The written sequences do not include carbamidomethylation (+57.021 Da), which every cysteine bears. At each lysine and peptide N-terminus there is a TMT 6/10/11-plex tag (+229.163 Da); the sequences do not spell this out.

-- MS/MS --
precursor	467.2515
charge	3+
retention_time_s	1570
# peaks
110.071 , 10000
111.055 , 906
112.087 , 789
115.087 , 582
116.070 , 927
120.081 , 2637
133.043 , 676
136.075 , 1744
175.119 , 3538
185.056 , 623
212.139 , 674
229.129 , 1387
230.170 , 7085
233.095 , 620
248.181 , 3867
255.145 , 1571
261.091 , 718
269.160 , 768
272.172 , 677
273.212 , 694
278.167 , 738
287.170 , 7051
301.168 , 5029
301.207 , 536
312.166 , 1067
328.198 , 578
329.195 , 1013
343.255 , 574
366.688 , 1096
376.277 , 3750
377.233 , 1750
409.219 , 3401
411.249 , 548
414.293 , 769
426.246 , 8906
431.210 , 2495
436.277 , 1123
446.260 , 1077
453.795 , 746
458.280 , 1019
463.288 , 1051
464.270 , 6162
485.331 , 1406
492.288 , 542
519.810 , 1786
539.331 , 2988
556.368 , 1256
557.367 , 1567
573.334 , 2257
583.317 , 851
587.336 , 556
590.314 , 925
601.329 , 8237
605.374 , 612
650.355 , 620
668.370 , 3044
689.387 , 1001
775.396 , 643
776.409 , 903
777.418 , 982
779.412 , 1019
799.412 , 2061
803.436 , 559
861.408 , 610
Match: FSHMELPGPR
Assignment confidence: 99%
Molecular formula: C60[13C]4H99N16[15N]O16S; Calculated mass: 1398.7281 Da; Mass error: +3.3 ppm; Matched intensity: 64%; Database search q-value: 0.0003; Termini: one end was not made by the enzyme; Order not shown by the fragments: F1-S2
Fragment assignments: 110.071 = imm H, 112.087 = imm R-NH3, 120.081 = imm F, 175.119 = y1, 230.170 = tag ion, 233.095 = internal ME-CO, 255.145 = y2-NH3, 261.091 = internal ME, 272.172 = y2, 301.168 = b3^2, 312.166 = y3-NH3, 329.195 = y3, 366.688 = b4^2, 409.219 = y4-NH3, 426.246 = y4, 431.210 = b5^2, 436.277 = a2, 446.260 = b2-H2O, 464.270 = b2, 539.331 = y5, 573.334 = a3, 583.317 = b3-H2O, 601.329 = b3, 650.355 = y6-H2O, 668.370 = y6, 799.412 = y7, 861.408 = b5

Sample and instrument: The sample was obtained from Homo sapiens. The sample: material: vitreous humor. The proteins underwent trypsin digestion. The peptide ions were fragmented by HCD; the mass spectrometer was Orbitrap Exploris 480.